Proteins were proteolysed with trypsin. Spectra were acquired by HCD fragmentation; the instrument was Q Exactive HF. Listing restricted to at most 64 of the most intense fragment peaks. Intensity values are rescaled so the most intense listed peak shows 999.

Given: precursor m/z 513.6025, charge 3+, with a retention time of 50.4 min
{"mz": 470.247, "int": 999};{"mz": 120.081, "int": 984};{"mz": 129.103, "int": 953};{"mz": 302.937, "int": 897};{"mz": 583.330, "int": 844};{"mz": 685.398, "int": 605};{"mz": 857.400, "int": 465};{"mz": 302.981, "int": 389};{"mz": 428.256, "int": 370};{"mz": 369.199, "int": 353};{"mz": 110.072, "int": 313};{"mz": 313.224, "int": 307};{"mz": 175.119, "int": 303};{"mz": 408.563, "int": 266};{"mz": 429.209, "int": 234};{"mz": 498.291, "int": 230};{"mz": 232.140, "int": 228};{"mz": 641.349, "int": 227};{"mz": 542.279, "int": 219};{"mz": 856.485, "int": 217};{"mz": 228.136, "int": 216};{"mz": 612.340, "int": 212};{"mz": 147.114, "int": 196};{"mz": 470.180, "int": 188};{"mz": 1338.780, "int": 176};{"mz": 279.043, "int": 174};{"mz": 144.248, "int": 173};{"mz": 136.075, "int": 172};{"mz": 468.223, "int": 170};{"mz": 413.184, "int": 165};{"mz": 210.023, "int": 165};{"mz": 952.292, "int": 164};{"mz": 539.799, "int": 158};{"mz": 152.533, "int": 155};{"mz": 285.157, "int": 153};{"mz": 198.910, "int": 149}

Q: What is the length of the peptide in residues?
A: 14 residues long.

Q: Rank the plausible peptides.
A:
* [-17.0265]-QGFPMKQGVLTHGR: 0.99

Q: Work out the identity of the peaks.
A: immonium H 110.072; immonium F 120.081; y1 175.119; y2 232.140; QGV internal 285.157; y3 369.199; y11^3 408.563; b4 413.184; b8^2 429.209; y4 470.247; y9^2 498.291; PMKQG internal 542.279; y5 583.330; y11^2 612.340; PMKQGV internal 641.349; b8 857.400